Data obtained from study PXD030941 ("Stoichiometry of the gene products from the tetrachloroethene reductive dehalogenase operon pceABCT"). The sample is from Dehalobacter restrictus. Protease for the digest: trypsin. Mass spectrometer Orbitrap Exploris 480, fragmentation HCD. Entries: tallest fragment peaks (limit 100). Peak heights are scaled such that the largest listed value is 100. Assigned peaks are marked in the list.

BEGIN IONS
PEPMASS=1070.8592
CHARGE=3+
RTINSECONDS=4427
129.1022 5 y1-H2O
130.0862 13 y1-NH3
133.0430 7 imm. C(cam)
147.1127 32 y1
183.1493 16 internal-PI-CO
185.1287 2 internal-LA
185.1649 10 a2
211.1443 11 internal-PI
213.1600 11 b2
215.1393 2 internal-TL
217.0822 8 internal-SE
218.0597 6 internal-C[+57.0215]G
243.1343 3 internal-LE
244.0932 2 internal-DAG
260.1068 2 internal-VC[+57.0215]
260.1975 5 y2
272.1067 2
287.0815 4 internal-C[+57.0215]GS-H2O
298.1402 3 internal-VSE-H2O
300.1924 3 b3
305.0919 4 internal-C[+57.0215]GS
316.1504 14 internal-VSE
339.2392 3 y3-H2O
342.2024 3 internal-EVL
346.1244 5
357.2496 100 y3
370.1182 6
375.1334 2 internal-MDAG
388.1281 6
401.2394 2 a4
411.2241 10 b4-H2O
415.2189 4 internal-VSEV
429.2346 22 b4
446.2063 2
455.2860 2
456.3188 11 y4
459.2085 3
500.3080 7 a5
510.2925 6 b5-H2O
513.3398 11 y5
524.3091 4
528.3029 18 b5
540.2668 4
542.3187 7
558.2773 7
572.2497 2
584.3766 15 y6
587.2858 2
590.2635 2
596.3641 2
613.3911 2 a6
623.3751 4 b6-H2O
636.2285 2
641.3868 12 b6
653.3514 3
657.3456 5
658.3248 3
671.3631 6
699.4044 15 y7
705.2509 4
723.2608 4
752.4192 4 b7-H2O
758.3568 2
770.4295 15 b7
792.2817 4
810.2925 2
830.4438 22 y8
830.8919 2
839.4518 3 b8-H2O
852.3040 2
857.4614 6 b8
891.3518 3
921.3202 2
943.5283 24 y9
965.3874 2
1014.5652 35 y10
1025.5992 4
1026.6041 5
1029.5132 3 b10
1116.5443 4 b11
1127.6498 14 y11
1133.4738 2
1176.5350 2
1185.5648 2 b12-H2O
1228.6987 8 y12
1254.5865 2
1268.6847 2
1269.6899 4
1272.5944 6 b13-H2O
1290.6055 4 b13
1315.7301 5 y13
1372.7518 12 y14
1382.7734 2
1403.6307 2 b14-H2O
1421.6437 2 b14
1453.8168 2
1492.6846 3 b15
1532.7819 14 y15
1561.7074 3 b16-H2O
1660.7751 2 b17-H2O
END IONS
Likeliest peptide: LVSEVLESN[+0.9840]GSSSMASVC[+57.0215]GSTLALMDAGVPIK
P(correct): 0.95
Mods: deamidation on N9 and carbamidomethylation on C18
Monoisotopic mass: 3209.5506 Da
Error: +1.6 ppm
Bonds covered: 27 of 31
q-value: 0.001
Protein match: Polyribonucleotide nucleotidyltransferase (pnp, A0A857DHG3)
Protein positions: 432-463
Residues whose order the peaks leave open: L1-V2, N9-G10, S16-V17